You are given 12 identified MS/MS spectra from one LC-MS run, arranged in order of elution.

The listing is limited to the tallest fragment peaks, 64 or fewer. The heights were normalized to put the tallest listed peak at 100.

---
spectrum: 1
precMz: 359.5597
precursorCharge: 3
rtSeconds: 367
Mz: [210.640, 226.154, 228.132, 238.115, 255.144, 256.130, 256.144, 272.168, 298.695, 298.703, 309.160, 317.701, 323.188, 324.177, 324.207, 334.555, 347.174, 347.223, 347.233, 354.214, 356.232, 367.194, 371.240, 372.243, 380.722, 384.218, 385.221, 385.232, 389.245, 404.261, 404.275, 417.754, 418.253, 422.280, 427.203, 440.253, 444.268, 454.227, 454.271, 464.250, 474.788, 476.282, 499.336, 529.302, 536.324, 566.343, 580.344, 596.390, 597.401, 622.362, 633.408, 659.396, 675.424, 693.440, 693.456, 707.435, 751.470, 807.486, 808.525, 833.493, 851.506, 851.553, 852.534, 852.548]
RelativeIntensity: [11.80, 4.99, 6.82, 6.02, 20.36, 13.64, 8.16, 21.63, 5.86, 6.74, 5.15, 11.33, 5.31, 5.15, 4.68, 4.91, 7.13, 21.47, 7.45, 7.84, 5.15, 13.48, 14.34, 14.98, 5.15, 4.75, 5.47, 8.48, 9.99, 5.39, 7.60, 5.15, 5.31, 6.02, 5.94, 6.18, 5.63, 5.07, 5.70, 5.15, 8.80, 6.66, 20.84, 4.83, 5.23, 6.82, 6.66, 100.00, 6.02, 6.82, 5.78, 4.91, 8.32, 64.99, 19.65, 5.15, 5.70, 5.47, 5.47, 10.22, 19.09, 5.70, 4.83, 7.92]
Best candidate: KPGTPPKVPR
Posterior probability: 99%
Close rivals: -
Explained peaks: 596.39 y5; 693.44 y6; 272.17 y2; 347.22 y6 2+; 499.34 y4; 255.14 y2-NH3; 851.51 y8; 371.24 y3; 256.13 internal PGT; 367.19 b4-NH3; 833.49 y8-H2O; 474.79 y9 2+; 354.21 y3-NH3; 298.70 y5 2+; 464.25 b5-NH3; 226.15 b2; 384.22 b4

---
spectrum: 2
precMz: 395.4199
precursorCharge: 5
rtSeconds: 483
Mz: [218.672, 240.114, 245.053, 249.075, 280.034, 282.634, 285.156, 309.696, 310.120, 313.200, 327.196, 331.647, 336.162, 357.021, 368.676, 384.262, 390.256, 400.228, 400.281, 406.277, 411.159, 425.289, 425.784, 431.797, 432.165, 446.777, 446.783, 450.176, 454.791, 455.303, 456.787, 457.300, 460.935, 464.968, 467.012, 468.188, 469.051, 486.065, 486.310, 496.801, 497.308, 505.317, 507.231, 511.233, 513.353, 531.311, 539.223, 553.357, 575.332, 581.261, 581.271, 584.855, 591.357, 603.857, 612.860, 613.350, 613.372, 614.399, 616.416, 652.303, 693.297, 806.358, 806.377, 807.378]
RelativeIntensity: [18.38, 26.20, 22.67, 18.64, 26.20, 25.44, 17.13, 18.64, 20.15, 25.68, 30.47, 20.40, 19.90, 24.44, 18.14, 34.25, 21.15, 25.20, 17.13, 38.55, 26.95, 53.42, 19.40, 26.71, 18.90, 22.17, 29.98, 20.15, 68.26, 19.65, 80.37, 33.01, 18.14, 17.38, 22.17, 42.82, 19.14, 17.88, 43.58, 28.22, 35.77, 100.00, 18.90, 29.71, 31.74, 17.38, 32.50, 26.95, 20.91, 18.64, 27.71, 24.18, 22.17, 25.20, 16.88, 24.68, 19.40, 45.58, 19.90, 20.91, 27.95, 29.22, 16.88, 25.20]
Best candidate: LGTHGDAPGASPAARKPLRT
Posterior probability: 90%
Close rivals: -
Explained peaks: 505.32 y9 2+; 456.79 y8 2+; 614.40 y5; 486.31 y4; 496.80 y9-NH3 2+; 581.27 b6; 411.16 internal THGD; 603.86 y12-H2O 2+; 652.30 b7; 612.86 y12 2+; 806.38 b9

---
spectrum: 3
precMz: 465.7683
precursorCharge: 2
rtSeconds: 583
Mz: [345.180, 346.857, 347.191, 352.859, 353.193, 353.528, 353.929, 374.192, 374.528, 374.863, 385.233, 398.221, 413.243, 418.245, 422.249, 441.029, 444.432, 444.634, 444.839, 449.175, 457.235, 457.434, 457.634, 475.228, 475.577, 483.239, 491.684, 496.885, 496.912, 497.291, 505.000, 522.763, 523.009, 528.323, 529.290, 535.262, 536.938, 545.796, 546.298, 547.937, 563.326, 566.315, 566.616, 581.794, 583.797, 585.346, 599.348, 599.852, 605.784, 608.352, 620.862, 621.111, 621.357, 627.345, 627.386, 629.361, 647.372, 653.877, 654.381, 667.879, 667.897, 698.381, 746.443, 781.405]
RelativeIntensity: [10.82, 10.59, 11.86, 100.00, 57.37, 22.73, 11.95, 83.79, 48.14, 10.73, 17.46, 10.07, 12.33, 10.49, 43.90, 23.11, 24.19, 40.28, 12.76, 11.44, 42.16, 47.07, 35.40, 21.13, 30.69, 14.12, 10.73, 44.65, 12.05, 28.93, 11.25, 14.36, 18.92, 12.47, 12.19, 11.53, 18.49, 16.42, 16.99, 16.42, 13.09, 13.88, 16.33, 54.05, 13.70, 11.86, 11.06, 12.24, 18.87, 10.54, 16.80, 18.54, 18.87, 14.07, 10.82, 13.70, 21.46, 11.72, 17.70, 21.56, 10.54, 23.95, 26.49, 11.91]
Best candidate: SPVNKTALT
Posterior probability: 90%
Close rivals: -
Explained peaks: 422.25 y8 2+; 746.44 y7; 698.38 b7; 647.37 y6; 627.35 b6; 629.36 y6-H2O; 413.24 y8-H2O 2+; 599.35 a6

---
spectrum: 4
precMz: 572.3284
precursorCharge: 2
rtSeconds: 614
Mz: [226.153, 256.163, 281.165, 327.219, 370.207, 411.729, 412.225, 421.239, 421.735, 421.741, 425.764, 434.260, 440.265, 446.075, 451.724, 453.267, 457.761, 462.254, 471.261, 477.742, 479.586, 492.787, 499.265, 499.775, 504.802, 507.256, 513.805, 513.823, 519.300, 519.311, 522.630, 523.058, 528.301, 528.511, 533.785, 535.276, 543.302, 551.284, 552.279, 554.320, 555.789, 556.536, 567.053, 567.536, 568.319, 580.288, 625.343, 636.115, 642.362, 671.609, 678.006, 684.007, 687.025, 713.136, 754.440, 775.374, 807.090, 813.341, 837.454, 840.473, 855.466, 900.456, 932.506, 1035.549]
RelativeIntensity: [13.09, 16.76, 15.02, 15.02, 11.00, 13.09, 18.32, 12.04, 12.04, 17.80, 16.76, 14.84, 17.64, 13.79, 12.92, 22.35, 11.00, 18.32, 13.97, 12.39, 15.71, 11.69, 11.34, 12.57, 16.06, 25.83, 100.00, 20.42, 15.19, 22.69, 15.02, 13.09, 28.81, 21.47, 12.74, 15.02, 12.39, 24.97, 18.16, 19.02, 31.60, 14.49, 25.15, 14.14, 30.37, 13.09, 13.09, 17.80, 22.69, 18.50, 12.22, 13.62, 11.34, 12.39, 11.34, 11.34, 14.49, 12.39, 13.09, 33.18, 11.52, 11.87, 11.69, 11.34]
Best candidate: RGLPGSGKSTLA
Posterior probability: 90%
Close rivals: -
Explained peaks: 840.47 b9; 568.32 b6; 551.28 b6-NH3; 519.31 y5; 412.23 b9-NH3 2+; 462.25 b10-H2O 2+; 519.30 b11-NH3 2+; 327.22 b3; 471.26 b10 2+; 411.73 b9-H2O 2+; 625.34 b7

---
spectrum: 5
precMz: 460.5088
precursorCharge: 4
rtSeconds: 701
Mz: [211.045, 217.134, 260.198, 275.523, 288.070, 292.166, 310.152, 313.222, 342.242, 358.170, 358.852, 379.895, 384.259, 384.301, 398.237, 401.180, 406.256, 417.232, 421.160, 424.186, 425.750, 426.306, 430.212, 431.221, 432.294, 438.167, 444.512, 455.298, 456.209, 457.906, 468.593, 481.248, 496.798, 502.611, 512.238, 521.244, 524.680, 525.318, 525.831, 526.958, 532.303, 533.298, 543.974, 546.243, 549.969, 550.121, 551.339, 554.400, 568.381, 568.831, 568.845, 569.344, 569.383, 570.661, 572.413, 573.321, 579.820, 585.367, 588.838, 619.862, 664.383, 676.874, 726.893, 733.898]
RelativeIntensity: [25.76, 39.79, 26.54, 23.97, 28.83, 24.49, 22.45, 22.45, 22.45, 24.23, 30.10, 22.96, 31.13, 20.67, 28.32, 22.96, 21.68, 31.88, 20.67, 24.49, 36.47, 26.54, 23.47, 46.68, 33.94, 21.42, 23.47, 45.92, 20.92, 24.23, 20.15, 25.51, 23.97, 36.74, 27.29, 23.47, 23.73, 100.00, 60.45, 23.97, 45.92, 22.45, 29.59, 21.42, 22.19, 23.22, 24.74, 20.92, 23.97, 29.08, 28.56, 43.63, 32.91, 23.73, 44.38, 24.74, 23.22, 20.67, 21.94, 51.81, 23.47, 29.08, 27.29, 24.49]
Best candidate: MIKNDTSGEYKKALLK
Posterior probability: 99%
Close rivals: -
Explained peaks: 525.32 y9 2+; 532.30 y14 3+; 572.41 y5; 217.13 a2; 432.29 y7 2+; 568.83 y10 2+; 676.87 y12 2+; 260.20 y2; 426.31 y4-H2O; 733.90 y13 2+; 358.17 internal KND; 313.22 internal KAL; 342.24 y6-NH3 2+

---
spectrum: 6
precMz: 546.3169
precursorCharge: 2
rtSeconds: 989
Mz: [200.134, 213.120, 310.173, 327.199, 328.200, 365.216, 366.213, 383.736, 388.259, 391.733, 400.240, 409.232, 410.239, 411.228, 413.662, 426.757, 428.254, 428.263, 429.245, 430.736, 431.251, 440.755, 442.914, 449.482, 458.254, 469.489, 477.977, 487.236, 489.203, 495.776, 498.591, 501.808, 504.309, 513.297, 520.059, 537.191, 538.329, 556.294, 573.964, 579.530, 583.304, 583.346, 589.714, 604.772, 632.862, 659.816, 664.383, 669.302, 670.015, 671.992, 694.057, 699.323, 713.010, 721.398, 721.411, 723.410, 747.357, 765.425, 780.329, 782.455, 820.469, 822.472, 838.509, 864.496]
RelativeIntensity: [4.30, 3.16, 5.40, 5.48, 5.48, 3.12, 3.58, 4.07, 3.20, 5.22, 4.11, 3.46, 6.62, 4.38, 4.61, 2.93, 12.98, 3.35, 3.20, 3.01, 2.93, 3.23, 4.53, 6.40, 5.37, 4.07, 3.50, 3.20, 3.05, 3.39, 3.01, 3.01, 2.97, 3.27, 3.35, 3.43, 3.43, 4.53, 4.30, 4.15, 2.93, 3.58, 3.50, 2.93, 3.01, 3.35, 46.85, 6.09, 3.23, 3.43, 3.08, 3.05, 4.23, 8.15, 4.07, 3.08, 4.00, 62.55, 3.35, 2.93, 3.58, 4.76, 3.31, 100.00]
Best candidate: NIVTPRTPPP
Posterior probability: 99%
Close rivals: -
Explained peaks: 864.50 y8; 765.43 y7; 664.38 y6; 428.25 b4; 410.24 b4-H2O; 327.20 b3; 310.17 y3; 391.73 b7 2+; 411.23 y4; 213.12 y2; 431.25 b8-H2O 2+; 782.46 b7

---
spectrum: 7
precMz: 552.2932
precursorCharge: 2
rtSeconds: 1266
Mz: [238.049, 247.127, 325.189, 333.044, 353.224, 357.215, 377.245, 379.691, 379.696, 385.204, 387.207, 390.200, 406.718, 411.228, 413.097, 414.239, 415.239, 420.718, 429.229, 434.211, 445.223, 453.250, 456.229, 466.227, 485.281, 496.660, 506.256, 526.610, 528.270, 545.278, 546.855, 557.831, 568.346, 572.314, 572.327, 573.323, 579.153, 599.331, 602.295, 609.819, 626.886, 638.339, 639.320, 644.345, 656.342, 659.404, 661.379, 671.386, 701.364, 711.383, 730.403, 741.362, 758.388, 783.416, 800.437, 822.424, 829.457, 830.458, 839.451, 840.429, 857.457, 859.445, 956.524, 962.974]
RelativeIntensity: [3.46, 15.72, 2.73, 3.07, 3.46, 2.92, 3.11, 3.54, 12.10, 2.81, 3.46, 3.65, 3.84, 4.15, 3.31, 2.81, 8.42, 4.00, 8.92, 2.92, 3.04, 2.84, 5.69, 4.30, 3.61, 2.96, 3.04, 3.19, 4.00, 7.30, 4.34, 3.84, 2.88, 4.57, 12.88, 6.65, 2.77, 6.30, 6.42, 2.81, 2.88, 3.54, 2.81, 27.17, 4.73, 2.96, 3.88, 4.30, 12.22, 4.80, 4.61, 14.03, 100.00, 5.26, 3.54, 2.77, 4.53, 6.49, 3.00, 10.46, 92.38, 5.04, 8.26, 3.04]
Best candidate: GVEKMVNVVE
Posterior probability: 99%
Close rivals: -
Explained peaks: 758.39 b7; 857.46 b8; 644.35 b6; 247.13 y2; 741.36 b7-NH3; 379.70 b7 2+; 840.43 b8-NH3; 429.23 b8 2+; 956.52 b9; 545.28 b5; 829.46 a8; 420.72 b8-NH3 2+; 800.44 y7-H2O; 839.45 b8-H2O; 357.22 internal VEK; 414.24 b4

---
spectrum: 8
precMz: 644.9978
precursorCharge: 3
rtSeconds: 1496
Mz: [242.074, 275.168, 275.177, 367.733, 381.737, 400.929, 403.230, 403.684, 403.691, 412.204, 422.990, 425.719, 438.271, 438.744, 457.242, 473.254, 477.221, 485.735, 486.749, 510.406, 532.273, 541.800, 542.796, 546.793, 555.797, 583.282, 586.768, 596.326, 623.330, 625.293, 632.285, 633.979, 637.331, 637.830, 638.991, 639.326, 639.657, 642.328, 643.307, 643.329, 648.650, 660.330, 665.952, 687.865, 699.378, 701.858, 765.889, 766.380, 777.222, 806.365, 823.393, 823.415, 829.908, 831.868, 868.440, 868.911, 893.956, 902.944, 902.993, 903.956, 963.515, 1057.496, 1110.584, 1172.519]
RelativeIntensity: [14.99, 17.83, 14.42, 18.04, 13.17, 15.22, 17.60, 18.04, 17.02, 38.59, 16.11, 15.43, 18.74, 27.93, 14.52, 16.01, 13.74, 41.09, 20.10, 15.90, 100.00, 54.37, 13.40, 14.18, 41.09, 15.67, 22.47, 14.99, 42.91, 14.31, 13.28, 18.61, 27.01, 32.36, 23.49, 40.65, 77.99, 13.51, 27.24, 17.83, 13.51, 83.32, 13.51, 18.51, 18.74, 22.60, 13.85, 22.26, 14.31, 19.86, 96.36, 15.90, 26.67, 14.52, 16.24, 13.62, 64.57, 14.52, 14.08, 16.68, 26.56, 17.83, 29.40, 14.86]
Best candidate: KYKDIIDSFYQEQKQ
Posterior probability: 99%
Close rivals: -
Explained peaks: 532.27 y4; 823.39 y6; 660.33 y5; 639.66 parent-NH3 3+ isotope; 893.96 b14 2+; 485.74 y7 2+; 555.80 b9 2+; 639.33 parent-NH3 3+; 412.20 y6 2+; 637.83 b10 2+ isotope; 1110.58 b9; 438.74 b7 2+; 643.31 y10 2+; 637.33 b10 2+; 829.91 b13 2+; 963.52 b8; 638.99 parent-H2O 3+; 586.77 y9 2+; 806.37 y6-NH3; 275.17 y2; 1057.50 y8; 403.23 y3; 403.69 y6-NH3 2+; 473.25 b8-H2O 2+; 1172.52 y9; 902.94 y14 2+; 546.79 b9-H2O 2+; 477.22 y7-NH3 2+; 642.33 y5-H2O

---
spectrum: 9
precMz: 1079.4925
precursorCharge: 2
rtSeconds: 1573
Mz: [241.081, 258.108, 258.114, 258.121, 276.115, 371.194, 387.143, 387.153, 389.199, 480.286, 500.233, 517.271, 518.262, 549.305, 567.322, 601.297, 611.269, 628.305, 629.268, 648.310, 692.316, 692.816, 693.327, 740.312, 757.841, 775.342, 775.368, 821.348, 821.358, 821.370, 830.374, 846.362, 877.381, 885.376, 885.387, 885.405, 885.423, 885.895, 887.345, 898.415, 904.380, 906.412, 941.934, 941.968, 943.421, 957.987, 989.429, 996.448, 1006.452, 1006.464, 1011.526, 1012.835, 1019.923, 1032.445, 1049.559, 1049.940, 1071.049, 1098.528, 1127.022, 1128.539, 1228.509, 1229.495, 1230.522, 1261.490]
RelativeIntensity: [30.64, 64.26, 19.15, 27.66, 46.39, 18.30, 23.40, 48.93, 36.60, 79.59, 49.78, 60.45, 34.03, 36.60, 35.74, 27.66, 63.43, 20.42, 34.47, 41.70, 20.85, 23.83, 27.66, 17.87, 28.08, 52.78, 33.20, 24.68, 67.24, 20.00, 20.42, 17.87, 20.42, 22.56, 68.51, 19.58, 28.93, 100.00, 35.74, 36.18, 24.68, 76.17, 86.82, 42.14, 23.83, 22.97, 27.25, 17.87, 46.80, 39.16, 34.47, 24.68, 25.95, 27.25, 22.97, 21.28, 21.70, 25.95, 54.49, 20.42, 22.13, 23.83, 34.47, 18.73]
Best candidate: VPSPVSSEDDLQEEEQLEQ
Posterior probability: 99%
Close rivals: -
Explained peaks: 480.29 b5; 258.11 y2-H2O; 517.27 y4; 775.34 y6; 500.23 y4-NH3; 387.15 internal QEE; 276.12 y2; 389.20 y3; 549.31 b6-H2O; 898.42 b9; 567.32 b6; 887.35 y7-NH3; 629.27 y5-NH3; 1032.45 y8; 904.38 y7; 628.31 y5-H2O; 371.19 y3-H2O

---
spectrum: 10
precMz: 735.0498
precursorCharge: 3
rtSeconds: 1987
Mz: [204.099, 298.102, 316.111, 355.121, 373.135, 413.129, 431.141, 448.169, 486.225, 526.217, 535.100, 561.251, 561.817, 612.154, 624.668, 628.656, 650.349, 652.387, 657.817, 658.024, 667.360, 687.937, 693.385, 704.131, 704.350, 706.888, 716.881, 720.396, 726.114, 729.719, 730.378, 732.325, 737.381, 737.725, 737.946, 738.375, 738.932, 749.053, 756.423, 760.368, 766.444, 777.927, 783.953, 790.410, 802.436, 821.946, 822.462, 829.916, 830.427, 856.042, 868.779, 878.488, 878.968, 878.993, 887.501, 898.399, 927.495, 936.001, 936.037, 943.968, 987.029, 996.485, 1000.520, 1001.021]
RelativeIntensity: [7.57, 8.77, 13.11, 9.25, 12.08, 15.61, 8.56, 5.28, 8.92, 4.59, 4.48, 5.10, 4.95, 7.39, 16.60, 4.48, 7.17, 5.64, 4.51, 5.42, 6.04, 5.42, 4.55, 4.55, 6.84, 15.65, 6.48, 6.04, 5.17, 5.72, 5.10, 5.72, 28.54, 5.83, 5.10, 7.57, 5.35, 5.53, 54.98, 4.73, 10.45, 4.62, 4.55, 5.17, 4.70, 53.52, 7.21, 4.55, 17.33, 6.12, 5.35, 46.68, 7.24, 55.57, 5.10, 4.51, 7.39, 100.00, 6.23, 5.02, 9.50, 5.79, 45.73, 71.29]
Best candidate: LVEESKDAGIRTLVMLDEQG
Posterior probability: 90%
Close rivals: -
Explained peaks: 936.00 b17 2+; 1001.02 b18 2+ isotope; 878.99 b16 2+ isotope; 756.42 b14 2+; 821.95 b15 2+; 878.49 b16 2+; 1000.52 b18 2+; 706.89 b13 2+; 316.11 y3-NH3; 373.14 internal DEQ; 431.14 y4-NH3; 204.10 y2; 927.50 b17-NH3 2+; 650.35 b12 2+; 448.17 y4; 561.25 y5

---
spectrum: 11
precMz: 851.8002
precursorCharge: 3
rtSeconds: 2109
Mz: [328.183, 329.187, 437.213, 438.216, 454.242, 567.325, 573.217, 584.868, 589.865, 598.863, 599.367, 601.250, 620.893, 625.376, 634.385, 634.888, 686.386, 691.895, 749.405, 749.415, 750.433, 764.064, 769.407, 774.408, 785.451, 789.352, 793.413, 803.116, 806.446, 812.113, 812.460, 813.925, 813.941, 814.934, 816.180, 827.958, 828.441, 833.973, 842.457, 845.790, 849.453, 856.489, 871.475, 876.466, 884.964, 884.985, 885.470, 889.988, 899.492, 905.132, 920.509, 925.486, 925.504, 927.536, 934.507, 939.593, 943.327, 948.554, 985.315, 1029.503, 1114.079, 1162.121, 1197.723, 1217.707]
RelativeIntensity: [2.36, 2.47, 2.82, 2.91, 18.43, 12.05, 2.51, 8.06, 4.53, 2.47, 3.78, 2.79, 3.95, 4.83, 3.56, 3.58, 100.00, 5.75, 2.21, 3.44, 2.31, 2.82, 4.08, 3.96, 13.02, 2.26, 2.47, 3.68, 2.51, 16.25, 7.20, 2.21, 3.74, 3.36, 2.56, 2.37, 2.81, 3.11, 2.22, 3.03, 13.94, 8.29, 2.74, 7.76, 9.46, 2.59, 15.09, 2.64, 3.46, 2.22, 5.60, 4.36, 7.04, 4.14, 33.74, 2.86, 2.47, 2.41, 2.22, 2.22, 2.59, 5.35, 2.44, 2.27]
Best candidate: (+42.01)-ATLKEKLIASVADDEAAVPNNKIT
Posterior probability: 90%
Close rivals: -
Explained peaks: 686.39 y6; 934.51 b18 2+; 454.24 internal PNNK; 885.47 b17 2+ isotope; 849.45 b16 2+; 785.45 y7; 567.33 internal PNNKI; 884.96 b17 2+; 856.49 y8; 876.47 b17-NH3 2+; 925.50 b18-H2O 2+; 691.90 b13 2+; 625.38 b12-H2O 2+; 589.87 b11-H2O 2+; 927.54 y9; 813.94 b15 2+; 634.89 b12 2+ isotope; 634.39 b12 2+; 749.42 b14 2+; 845.79 parent-H2O 3+; 939.59 b8; 598.86 b11 2+; 328.18 b3

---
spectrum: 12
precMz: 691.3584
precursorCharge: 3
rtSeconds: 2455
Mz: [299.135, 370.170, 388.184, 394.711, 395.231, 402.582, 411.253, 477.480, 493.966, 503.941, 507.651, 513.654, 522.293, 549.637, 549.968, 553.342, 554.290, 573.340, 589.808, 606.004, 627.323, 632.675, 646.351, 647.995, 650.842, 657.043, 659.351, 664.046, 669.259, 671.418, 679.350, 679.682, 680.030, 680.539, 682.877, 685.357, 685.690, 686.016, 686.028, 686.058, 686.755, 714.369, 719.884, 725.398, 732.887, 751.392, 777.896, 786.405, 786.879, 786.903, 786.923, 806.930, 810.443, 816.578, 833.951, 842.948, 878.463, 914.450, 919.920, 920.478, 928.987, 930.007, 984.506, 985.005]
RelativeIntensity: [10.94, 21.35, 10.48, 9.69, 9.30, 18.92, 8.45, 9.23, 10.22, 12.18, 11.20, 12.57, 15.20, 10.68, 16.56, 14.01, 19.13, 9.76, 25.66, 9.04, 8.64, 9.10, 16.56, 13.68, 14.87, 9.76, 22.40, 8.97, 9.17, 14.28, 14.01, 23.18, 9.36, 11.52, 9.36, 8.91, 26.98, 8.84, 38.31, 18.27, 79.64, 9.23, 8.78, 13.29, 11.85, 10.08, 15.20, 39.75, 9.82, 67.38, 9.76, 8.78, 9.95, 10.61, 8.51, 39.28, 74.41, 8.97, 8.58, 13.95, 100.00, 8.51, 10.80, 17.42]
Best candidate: NTTAIAEAWARLDHKFDL
Posterior probability: 90%
Close rivals: -
Explained peaks: 928.99 y16 2+; 878.46 y15 2+; 786.90 y13 2+ isotope; 786.41 y13 2+; 842.95 y14 2+; 686.03 parent-NH3 3+ isotope; 685.69 parent-NH3 3+; 659.35 y5; 370.17 b4-H2O; 554.29 b6-H2O; 522.29 y4; 777.90 y13-NH3 2+; 650.84 y10 2+; 920.48 y16-NH3 2+; 299.14 b3-H2O; 388.18 b4; 685.36 parent-H2O 3+; 833.95 y14-H2O 2+

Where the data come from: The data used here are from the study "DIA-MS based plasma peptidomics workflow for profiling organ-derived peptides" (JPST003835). The specimen is from Mus musculus. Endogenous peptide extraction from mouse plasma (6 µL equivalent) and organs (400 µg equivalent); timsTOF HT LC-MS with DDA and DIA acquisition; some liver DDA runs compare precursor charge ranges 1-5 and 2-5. Sample details: material: cerebellum; extract: endogenous peptide extract. The peptides were analyzed without enzymatic digestion. Spectra from timsTOF HT.